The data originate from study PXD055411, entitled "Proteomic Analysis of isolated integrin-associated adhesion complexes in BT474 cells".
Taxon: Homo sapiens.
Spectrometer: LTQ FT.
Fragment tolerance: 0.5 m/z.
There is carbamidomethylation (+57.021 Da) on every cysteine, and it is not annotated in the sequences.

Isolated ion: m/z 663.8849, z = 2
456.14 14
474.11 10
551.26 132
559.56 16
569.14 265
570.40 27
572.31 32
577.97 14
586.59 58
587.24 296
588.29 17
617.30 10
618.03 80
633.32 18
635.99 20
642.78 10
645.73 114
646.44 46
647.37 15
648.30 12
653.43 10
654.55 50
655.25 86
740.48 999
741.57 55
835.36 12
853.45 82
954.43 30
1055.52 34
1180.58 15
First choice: none found